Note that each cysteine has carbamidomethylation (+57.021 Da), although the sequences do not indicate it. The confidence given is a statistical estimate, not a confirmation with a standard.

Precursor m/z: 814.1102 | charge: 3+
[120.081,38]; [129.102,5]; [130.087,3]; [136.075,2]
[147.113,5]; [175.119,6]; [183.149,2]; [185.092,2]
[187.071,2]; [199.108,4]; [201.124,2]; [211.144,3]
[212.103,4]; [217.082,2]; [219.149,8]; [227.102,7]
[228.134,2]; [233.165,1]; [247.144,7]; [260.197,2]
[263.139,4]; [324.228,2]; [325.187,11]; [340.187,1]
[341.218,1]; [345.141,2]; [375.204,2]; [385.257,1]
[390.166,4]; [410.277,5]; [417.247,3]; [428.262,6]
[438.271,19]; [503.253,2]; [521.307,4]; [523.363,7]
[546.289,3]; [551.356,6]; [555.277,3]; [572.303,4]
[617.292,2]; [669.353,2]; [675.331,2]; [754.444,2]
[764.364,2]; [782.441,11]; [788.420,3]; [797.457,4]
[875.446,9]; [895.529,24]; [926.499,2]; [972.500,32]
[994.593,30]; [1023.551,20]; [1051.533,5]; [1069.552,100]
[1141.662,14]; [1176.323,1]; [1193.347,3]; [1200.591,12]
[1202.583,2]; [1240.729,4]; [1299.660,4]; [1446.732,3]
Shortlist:
1. KTDLNPLLVFVMPPSIEELER: 0.99
Molecular formula: C111H182N26O33S
Theoretical neutral mass: 2439.3083 Da
Explained intensity: 78%
Bond coverage: 15 of 20
Residues the ladder does not order: K1-N5, L19-E20
Assigned peaks:
| m/z | ion |
|---|---|
| 120.081 | imm(F) |
| 175.119 | y1 |
| 183.149 | internal-PL-CO |
| 185.092 | internal-PS |
| 201.124 | internal-SI |
| 211.144 | internal-PL |
| 212.103 | internal-NP |
| 217.082 | internal-TD |
| 219.149 | internal-VF-CO |
| 228.134 | internal-LN |
| 247.144 | internal-VF |
| 324.228 | internal-PLL |
| 325.187 | internal-LNP |
| 417.247 | y3 |
| 438.271 | internal-LNPL |
| 546.289 | y4 |
| 555.277 | b5-NH3 |
| 572.303 | b5 |
| 669.353 | b6 |
| 675.331 | y5 |
| 754.444 | a7 |
| 782.441 | b7 |
| 788.420 | y6 |
| 875.446 | y7 |
| 895.529 | b8 |
| 926.499 | y16-NH3²⁺ |
| 972.500 | y8 |
| 994.593 | b9 |
| 1051.533 | y9-H2O |
| 1069.552 | y9 |
| 1141.662 | b10 |
| 1200.591 | y10 |
| 1240.729 | b11 |
| 1299.660 | y11 |
| 1446.732 | y12 |

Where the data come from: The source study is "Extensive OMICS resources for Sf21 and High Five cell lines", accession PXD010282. The study's record names Spodoptera frugiperda and Trichoplusia ni. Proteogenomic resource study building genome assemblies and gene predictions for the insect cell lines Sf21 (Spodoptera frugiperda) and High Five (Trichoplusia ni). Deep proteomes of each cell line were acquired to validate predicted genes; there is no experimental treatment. Sample conditions: strain: Sf21; material: cells; extract: tryptic peptides, high pH reversed-phase prefractionated; method: MaxQuant Andromeda peak list, HCD FTMS. The digest was prepared with trypsin. Fragment peaks have been charge-reduced to 1+ wherever their charge could be determined.